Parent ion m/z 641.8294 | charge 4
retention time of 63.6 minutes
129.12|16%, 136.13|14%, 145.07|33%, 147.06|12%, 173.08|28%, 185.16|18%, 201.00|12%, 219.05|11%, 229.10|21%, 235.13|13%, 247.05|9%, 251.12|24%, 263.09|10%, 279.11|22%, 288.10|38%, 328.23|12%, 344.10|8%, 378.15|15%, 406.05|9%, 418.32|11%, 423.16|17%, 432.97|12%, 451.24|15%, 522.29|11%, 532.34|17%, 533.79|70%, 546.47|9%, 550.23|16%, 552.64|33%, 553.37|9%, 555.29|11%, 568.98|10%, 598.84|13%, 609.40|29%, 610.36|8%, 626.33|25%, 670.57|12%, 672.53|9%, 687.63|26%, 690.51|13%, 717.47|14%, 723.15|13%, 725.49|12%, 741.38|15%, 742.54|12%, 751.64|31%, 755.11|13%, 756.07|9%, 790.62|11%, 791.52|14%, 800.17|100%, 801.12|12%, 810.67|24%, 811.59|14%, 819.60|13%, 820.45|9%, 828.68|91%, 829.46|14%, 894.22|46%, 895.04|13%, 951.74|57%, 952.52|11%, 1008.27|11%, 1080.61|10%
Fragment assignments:
y17++ or b17++ 800.17
y18++ 828.68
y17+++ 533.79
y20++ 951.74
y19++ 894.22
b3 288.10
y18+++ 552.64
a2 145.07
y16++ 751.64
y12++ or y6-NH3 609.40
b2 173.08
y14++ 687.63
y6 626.33
a4 423.16
b5 550.23
y1-H2O 129.12
b4 451.24
imm(Y) 136.13
y15++ 723.15
y7 725.49
y1 147.06
y4 418.32
a5 522.29
y21++ 1008.27
y5 555.29
y11 1080.61
Peptide call: TADYVIDMGPGAGVHGGQIVAHGTLK
Reliability: 99%
Modified residues: none | Monoisotopic mass: 2563.2853 Da | Mass error: +1.2 ppm | Explained intensity: 61% | Bond coverage: 17 of 25 | Protein: UvrABC system protein A (uvrA, A0A7Y7QTG7) | Position in protein: 572-597 | Order taken from the database: T1-A2, G13-H15, G16-I19, G23-L25

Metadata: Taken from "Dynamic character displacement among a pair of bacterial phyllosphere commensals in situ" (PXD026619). The study covers Rhizobium sp. Leaf68 and Sphingomonas sp. Leaf257. For digestion, trypsin was used. The spectra come from Orbitrap Fusion, and fragmentation was by HCD. Fragment tolerance: 0.5 m/z.